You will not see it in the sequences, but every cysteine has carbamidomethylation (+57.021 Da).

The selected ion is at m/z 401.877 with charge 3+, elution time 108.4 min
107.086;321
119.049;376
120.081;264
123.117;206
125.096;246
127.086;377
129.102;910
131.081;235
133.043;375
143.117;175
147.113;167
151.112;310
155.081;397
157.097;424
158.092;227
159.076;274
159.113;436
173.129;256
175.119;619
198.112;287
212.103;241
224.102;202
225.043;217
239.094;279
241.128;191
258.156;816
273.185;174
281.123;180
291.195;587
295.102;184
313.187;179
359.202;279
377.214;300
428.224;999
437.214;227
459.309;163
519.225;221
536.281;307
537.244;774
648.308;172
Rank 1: VGVGPGSICTTR (90%)
Chemical formula: C49H86N16O17S | Monoisotopic mass: 1202.6078 Da | Intensity explained: 42% | Order not fixed by the main ion series: V1-G2, V3-G4, P5-I8
Fragment matches:
107.086;321 "?"
119.049;376 "?"
120.081;264 "?"
123.117;206 "?"
125.096;246 "?"
127.086;377 "?"
129.102;910 "a2"
131.081;235 "?"
133.043;375 "imm C(cam)"
143.117;175 "?"
147.113;167 "?"
151.112;310 "?"
155.081;397 "?"
157.097;424 "b2"
158.092;227 "y1-NH3"
159.076;274 "?"
159.113;436 "?"
173.129;256 "?"
175.119;619 "y1"
198.112;287 "?"
212.103;241 "int. GPG"
224.102;202 "?"
225.043;217 "?"
239.094;279 "?"
241.128;191 "?"
258.156;816 "y2-H2O"
273.185;174 "?"
281.123;180 "?"
291.195;587 "?"
295.102;184 "?"
313.187;179 "b4"
359.202;279 "y3-H2O"
377.214;300 "y3"
428.224;999 "?"
437.214;227 "y8-H2O^2"
459.309;163 "?"
519.225;221 "?"
536.281;307 "b7-H2O"
537.244;774 "y4"
648.308;172 "?"

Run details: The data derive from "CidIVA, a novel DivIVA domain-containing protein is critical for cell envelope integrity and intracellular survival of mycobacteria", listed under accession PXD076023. Sample details: organism: Mycobacterium smegmatis; material: cell lysate immunoprecipitate; treatment: anti-FLAG pull-down; time: 12 h growth. Cleavage enzyme: trypsin. Instrument = orbitrap; fragmentation = HCD.